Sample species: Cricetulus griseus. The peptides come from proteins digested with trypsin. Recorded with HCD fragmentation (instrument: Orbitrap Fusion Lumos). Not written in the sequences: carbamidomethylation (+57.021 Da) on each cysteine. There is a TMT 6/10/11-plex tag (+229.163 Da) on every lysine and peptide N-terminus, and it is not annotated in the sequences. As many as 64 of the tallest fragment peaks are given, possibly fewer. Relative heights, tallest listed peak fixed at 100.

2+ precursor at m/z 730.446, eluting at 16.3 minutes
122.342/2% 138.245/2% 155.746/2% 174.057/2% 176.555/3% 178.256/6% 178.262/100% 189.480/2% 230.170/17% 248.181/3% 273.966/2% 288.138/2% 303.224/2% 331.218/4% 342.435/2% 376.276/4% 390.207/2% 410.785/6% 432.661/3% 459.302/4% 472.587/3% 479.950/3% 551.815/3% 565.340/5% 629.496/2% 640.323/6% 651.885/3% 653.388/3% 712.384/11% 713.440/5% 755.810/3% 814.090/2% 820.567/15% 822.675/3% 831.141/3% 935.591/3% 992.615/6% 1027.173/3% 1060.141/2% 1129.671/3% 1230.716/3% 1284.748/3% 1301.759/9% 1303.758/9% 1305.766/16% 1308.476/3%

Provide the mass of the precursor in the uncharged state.
By the relation M = (m/z − 1.00728) × 2, M is 1458.877 Da.

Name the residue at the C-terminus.
Lysine, i.e. K.

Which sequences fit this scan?
THGDSKK
How sure: 99%

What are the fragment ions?
y1 376.276
y3 820.567
y4 935.591
y5 992.615
y6 1129.671
y6²⁺ 565.340
b1 331.218
b4 640.323
a1 303.224
cleaved tag 230.170